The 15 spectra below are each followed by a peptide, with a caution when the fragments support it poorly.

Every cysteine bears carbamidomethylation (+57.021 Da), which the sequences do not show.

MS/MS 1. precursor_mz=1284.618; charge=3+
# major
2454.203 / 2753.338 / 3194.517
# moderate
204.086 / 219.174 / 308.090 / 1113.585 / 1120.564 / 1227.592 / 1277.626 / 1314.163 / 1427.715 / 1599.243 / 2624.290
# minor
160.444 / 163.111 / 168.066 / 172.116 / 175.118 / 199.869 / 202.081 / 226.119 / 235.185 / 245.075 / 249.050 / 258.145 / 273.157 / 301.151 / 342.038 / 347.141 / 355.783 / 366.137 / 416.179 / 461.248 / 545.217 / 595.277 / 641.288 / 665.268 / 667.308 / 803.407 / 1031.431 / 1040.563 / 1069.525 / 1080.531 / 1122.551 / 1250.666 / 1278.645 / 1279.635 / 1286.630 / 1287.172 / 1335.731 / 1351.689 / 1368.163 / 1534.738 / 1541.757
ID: NSVDELNNNVEAVSQTSSSSFQYMYLLK[Methyl]DLWQK
Confidence in the match: 25%
Also possible: NSVDELNNNVEAVSQTSSSSFQYMYLLKD[Methyl]LWQK 5%; another sequence or form 70%
Same sequence; the site is what is uncertain.
Neutral mass: 3850.832 Da
Annotation, assuming the first:
2454.20	y20
2753.34	y23
3194.52	y27
2624.29	y22
1227.59	y20++
301.15	b3
545.22	b5
1368.16	y23-H2O++
258.15	y2-NH3
461.25	y3
1069.53	y17++
416.18	b4
245.08	int(DE)
641.29	b6-NH3
273.16	a3
202.08	b2

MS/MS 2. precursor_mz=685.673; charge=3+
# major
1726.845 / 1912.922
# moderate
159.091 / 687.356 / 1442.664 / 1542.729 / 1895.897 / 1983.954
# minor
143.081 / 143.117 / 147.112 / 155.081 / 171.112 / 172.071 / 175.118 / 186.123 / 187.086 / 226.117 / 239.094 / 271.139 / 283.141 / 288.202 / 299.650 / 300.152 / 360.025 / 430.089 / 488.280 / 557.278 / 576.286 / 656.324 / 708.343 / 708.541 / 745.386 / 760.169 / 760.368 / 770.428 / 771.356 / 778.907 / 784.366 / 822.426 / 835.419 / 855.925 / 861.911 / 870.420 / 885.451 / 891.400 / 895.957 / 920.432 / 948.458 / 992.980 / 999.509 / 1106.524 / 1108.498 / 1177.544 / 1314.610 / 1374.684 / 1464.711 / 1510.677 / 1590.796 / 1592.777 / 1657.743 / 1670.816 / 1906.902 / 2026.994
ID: unidentified
Neutral mass: 2053.997 Da

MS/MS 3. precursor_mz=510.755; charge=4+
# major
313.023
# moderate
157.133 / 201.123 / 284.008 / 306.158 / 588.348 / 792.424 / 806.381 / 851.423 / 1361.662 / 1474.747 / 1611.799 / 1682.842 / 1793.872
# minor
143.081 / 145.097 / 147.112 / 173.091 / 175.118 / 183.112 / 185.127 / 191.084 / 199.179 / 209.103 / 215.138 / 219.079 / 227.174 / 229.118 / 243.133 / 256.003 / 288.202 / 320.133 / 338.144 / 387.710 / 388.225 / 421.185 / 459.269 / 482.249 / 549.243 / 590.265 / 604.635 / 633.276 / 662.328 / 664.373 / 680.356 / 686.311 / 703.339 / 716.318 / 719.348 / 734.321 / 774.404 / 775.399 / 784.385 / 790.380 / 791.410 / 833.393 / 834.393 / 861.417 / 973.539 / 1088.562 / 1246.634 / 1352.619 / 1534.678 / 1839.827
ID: DLEAHIDSAN[Deamidated]KNRDEAIK
Confidence in the match: 90%
Also possible: DLEAHIDSANKN[Deamidated]RDEAIK 5%
Same sequence; the site is what is uncertain.
Monoisotopic mass: 2038.9920 Da | Neutral mass: 2038.991 Da
Annotation, assuming the first:
201.12	a2
1793.87	y16-H2O
1611.80	y14
1361.66	y12
1474.75	y13
1682.84	y15
1088.56	y9
1246.63	y11
973.54	y8
147.11	y1
604.64	y16+++
338.14	int(EAH)
229.12	b2
320.13	int(EAH-H2O)

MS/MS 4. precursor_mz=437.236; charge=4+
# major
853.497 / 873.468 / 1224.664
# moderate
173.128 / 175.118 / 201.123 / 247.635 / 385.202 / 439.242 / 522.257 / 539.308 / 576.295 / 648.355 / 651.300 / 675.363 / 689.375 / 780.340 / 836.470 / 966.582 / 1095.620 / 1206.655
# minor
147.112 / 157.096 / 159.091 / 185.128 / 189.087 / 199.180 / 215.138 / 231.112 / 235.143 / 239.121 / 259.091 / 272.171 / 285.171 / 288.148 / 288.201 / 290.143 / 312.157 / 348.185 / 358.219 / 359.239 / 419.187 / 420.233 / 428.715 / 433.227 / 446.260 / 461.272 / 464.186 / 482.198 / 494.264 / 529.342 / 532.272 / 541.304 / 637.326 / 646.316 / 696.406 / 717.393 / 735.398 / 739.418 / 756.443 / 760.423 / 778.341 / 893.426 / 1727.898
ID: ISVP[Oxidation]RAPTKEEM[Oxidation]SLR
Confidence in the match: 20%
Also possible: ISVPRAP[Oxidation]TKEEM[Oxidation]SLR 10%; another sequence or form 70%
Same sequence; the site is what is uncertain.
Neutral mass: 1744.915 Da
Annotation, assuming the first:
1224.66	b11
1095.62	b10
173.13	a2
966.58	b9
780.34	y6
1206.66	b11-H2O
651.30	y5
201.12	b2
175.12	y1
539.31	b10-H2O++
285.17	b5++
288.20	y2

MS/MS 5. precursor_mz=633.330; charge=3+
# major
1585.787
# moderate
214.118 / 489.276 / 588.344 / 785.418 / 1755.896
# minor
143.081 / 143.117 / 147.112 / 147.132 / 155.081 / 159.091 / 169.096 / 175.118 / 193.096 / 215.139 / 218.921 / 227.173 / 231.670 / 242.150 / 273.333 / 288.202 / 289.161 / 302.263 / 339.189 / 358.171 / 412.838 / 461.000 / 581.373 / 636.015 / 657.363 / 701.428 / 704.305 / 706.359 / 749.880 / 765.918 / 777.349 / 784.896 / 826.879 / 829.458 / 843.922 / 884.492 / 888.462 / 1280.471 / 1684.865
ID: AAAVSSGFDGAIQLVSLGGR plus a sodium ion in place of a proton (+21.982 Da), site not determined
Confidence in the match: 90%
Neutral mass: 1896.968 Da
Annotation:
1585.79	y16
588.34	y6
214.12	b3
1755.90	y18
489.28	y5
1684.87	y17
143.08	b2
749.88	y15++
175.12	y1
701.43	y7
242.15	int(IQ)
706.36	y14++
289.16	y3

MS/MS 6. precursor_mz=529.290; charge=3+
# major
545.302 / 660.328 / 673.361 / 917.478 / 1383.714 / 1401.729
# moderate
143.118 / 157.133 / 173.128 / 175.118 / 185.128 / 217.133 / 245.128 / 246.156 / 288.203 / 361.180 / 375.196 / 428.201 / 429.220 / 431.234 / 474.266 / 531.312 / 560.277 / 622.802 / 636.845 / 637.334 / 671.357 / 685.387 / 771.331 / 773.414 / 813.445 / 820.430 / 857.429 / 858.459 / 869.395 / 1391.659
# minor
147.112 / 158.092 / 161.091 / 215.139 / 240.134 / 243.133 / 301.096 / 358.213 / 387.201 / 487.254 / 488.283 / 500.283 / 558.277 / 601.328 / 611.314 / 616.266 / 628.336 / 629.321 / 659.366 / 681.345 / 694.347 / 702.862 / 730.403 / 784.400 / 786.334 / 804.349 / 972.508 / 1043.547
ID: ALESK[Methyl]AAQLDGLEAR
Confidence in the match: 85%
Also possible: another sequence or form 15%
Monoisotopic mass: 1584.8471 Da | Neutral mass: 1584.848 Da
Annotation:
1401.73	y13
545.30	y5
660.33	y6
1383.71	y13-H2O
157.13	a2
175.12	y1
773.41	y7
813.45	b8
636.85	y12++
185.13	b2
246.16	y2
375.20	y3
685.39	b7
1043.55	y10
158.09	y1-NH3
215.14	int(LE-CO)
972.51	y9
628.34	y12-NH3++
243.13	int(LE)
488.28	y4

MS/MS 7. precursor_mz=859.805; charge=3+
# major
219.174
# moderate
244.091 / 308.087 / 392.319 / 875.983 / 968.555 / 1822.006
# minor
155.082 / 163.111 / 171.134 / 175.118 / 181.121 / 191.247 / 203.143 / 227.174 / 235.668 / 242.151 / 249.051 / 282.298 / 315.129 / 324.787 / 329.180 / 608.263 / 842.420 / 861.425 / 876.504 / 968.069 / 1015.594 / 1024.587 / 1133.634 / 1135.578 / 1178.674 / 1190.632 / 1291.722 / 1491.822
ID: DQASQLLAGTEATLGHAK[Formyl]TLLAAIR
Confidence in the match: 30%
Also possible: DQASQLLAGTEATLGHAKT[Formyl]LLAAIR 5%; another sequence or form 65%
Same sequence; the site is what is uncertain.
Neutral mass: 2576.393 Da
Annotation, assuming the first:
1822.01	y18
244.09	b2
875.98	y17++
1178.67	y11
1015.59	y20-H2O++
1024.59	y20++
315.13	b3
175.12	y1
329.18	int(SQL)

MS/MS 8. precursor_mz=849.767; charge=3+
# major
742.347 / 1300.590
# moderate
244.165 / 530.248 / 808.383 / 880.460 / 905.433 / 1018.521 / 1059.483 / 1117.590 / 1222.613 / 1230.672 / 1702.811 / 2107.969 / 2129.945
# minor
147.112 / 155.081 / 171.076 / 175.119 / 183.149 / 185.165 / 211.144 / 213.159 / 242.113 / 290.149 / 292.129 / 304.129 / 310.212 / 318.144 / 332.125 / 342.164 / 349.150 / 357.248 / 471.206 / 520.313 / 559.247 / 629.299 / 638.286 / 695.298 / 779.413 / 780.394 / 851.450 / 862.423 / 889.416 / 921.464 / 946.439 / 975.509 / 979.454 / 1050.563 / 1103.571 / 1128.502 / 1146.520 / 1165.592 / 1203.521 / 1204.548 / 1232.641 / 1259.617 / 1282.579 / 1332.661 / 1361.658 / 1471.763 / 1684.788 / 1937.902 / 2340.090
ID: QYM[Oxidation]APRVLQQTLNYINQGVSHA
Confidence in the match: 35%
Also possible: QYMAP[Oxidation]RVLQQTLNYINQGVSHA 10%; another sequence or form 55%
Same sequence; the site is what is uncertain.
Neutral mass: 2546.279 Da
Annotation, assuming the first:
808.38	y8-NH3
1117.59	b19++
862.42	b7
780.39	b13++
975.51	b8
292.13	b2
695.30	y7-NH3
1332.66	b11
1103.57	b9

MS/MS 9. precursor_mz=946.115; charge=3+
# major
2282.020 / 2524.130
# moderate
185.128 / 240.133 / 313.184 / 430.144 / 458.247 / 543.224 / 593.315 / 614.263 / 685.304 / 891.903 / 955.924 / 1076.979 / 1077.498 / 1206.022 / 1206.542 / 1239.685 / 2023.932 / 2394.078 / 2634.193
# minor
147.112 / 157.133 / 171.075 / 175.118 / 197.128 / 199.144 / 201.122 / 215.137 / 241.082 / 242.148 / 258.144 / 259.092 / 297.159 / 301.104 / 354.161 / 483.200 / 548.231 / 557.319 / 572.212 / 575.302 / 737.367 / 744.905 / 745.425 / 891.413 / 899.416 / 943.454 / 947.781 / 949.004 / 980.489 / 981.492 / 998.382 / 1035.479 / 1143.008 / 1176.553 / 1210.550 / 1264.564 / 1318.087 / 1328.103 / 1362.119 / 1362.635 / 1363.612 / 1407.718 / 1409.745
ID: IAQLEEELEEEQSNMELLN[Deamidated]DRFR
Confidence in the match: 95%
Monoisotopic mass: 2835.3233 Da | Neutral mass: 2835.323 Da
Annotation:
2524.13	y20
2282.02	y18
1206.02	y19++
2023.93	y16
593.32	y4
955.92	y15++
313.18	b3
2634.19	y21-H2O
1076.98	y17++
185.13	b2
259.09	int(EE)
575.30	y4-H2O
157.13	a2
1318.09	y21-NH3++
175.12	y1
297.16	y4++
1362.12	y22++
242.15	int(QL)
891.41	y14++
241.08	int(EE-H2O)

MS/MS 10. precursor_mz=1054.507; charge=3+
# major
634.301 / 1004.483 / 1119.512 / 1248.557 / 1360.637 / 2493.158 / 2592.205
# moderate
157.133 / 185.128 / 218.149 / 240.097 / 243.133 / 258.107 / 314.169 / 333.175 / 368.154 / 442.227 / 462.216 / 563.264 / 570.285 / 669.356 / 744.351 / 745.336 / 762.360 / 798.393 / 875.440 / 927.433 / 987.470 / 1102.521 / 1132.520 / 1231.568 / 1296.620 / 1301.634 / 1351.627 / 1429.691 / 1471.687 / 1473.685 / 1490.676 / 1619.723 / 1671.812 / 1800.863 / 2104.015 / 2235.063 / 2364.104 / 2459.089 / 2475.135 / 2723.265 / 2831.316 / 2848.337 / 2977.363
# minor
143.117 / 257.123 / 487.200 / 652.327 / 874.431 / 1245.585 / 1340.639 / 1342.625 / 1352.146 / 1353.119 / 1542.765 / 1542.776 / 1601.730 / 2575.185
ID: ALEQQVEEMK[Methyl]TQLEELEDELQATEDAK
Confidence in the match: 85%
Also possible: another sequence or form 15%
Monoisotopic mass: 3160.4969 Da | Neutral mass: 3160.499 Da
Annotation:
1248.56	y11
1119.51	y10
2493.16	y21
634.30	y6
2592.21	y22
1004.48	y9
1360.64	y23++
875.44	y8
762.36	y7
1490.68	y13
563.26	y5
1800.86	b15
2475.14	y21-H2O
2235.06	y19
2364.10	y20
1619.72	y14
157.13	a2
2104.02	y18
185.13	b2
570.29	b5
745.34	y7-NH3
669.36	b6
240.10	int(EQ-H2O)
2831.32	y24-NH3
2977.36	y25
1296.62	y22++
462.22	y4
1429.69	b12
218.15	y2
333.18	y3
1351.63	y23-H2O++
442.23	b4
258.11	int(EQ)
2848.34	y24
314.17	b3
1671.81	b14
1301.63	b11
243.13	int(LE)
744.35	y7-H2O
798.39	b7
927.43	b8
1542.78	b13
257.12	int(QQ)
652.33	b6-NH3
487.20	int(ELED)
2575.19	y22-NH3

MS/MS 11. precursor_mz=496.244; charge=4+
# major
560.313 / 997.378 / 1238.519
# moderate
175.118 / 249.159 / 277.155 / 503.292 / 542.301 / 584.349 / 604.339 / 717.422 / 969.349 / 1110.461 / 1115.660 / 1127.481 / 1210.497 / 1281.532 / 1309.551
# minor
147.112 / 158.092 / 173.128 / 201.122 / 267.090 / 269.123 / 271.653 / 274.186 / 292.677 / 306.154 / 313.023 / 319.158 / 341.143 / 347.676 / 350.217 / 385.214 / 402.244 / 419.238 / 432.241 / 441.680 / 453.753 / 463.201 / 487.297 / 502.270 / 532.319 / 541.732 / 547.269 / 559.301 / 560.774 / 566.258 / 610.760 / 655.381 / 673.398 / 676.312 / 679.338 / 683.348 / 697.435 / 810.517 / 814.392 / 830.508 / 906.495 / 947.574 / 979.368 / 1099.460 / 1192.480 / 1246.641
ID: M[Oxidation]HT[Dehydrated]TFEHDIQALGTQVR
Confidence in the match: 25%
Also possible: M[Oxidation]HTT[Dehydrated]FEHDIQALGTQVR 25%; M[Oxidation]HTTFE[Dehydrated]HDIQALGTQVR 25%; another sequence or form 25%
Same sequence; the site is what is uncertain.
Neutral mass: 1980.947 Da
Annotation, assuming the first:
560.31	y5
997.38	b8
1238.52	b10
1110.46	b9
542.30	y5-H2O
1309.55	b11
175.12	y1
503.29	y4
402.24	y3
673.40	y6
271.65	y5-H2O++
655.38	y6-H2O
979.37	b8-H2O
267.09	b2-H2O
274.19	y2
610.76	b10-H2O++
385.21	y3-NH3
441.68	b7++
158.09	y1-NH3

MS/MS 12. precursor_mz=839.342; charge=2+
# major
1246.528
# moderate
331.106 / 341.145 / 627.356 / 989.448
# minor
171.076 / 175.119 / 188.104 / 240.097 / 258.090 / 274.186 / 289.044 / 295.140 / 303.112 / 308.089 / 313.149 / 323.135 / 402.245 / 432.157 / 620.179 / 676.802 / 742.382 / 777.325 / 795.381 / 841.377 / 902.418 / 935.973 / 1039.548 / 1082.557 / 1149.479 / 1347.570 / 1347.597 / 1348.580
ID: [Delta:H(2)C(2)]-SGCTPCSCDPQGAVR
Confidence in the match: 85%
Also possible: another sequence or form 15%
Monoisotopic mass: 1676.6705 Da | Neutral mass: 1676.669 Da
Annotation:
1246.53	y11
627.36	y6
341.15	int(DPQ)
331.11	b3
989.45	y9
171.08	b2
902.42	y8
620.18	int(PCSCD)
1149.48	y10
175.12	y1
303.11	a3
1348.58	y12 isotope
258.09	int(PC)
402.25	y4
274.19	y2
742.38	y7
1347.57	y12
432.16	b4

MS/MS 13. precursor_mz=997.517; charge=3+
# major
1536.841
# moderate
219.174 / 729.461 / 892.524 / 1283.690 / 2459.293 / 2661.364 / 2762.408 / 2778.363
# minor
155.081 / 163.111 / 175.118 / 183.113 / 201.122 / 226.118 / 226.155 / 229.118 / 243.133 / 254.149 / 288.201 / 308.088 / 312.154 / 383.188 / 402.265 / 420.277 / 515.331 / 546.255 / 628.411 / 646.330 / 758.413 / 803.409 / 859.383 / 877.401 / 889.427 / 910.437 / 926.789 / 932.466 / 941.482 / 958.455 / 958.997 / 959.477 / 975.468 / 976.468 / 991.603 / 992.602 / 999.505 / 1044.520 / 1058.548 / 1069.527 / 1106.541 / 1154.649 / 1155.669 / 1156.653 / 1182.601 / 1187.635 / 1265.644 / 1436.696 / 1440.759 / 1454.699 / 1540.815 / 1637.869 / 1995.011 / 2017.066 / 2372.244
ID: none found
Neutral mass: 2989.529 Da

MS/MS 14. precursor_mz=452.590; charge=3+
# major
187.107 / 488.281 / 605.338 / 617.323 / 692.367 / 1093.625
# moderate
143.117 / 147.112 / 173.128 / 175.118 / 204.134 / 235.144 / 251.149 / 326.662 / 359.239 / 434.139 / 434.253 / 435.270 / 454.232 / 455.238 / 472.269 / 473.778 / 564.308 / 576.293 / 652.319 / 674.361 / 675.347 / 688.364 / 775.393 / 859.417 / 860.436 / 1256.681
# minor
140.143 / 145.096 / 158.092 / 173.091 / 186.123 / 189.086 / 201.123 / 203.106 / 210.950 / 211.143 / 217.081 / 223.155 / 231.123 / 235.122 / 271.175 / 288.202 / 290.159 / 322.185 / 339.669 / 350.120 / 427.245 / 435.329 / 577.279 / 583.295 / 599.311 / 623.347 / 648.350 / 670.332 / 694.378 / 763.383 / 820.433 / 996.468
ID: VYFAEK[Methyl]VTSLGK
Confidence in the match: 25%
Also possible: VYFAE[Methyl]KVTSLGK 5%; another sequence or form 70%
Same sequence; the site is what is uncertain.
Neutral mass: 1354.748 Da
Annotation, assuming the first:
1093.63	y10
187.11	y2-NH3
1256.68	y11
204.13	y2
235.14	a2
147.11	y1
473.78	y9++
186.12	y2-H2O

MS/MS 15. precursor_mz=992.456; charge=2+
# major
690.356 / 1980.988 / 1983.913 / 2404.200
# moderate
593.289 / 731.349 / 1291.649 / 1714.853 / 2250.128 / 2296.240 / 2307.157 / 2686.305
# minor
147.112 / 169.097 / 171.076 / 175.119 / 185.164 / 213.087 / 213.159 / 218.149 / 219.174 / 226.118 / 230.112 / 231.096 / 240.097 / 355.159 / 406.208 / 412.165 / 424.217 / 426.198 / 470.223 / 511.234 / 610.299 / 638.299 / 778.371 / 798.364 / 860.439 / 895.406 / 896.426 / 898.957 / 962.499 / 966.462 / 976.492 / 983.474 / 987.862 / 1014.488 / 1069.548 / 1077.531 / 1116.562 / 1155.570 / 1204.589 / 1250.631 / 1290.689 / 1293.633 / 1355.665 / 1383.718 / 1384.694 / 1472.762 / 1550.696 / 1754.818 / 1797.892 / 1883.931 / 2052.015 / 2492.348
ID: no confident match
Neutral mass: 1982.897 Da

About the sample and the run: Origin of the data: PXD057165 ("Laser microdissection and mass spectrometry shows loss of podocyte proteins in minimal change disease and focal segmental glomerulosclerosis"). Taxon: Homo sapiens. FFPE kidney sections on PEN slides, deparaffinized; glomeruli laser-microdissected; proteins extracted by heating at 98°C in Tris/zwittergent, reduced with TCEP, alkylated with iodoacetamide, digested with trypsin/LysC; label-free LC-MS/MS on Q Exactive. Protease: trypsin. Recorded on Q Exactive.